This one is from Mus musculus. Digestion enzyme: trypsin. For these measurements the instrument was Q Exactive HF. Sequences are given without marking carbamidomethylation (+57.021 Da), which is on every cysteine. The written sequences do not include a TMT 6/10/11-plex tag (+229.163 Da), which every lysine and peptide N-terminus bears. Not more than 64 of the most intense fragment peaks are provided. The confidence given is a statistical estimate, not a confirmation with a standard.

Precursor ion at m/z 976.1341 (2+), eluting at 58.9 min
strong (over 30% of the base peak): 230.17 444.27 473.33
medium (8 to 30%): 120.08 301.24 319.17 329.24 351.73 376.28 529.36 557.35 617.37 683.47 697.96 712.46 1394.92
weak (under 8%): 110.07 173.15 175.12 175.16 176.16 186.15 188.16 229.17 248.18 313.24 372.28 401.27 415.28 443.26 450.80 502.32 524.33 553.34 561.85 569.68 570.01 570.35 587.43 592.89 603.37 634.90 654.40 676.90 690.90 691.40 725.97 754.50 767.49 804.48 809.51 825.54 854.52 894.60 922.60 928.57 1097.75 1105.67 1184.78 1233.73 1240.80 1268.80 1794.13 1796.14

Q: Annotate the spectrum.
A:
  376.28 y1
  473.33 y2
  683.47 y4
  1097.75 y6
  1184.78 y7
  592.89 y7^2
  1394.92 y9
  697.96 y9^2
  754.50 y10^2
  329.24 b1
  444.27 b2
  557.35 b3
  654.40 b4
  767.49 b5
  854.52 b6
  1268.80 b8
  634.90 b8^2
  301.24 a1
  529.36 a3
  1240.80 a8
  415.28 int(GK)
  502.32 int(SGK)
  712.46 int(PISGK)
  809.51 int(PISGKP)
  230.17 whole tag

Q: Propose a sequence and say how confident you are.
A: VDIPISGKPLPK
Assignment confidence: 99%

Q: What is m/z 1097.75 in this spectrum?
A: m/z 1097.75 is identified as y6, representing the last 6 residues (GKPLPK), charge 1+.

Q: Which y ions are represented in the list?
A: y1, y2, y4, y6, y7, y9 and y10.

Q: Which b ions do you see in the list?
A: b1, b2, b3, b4, b5, b6 and b8.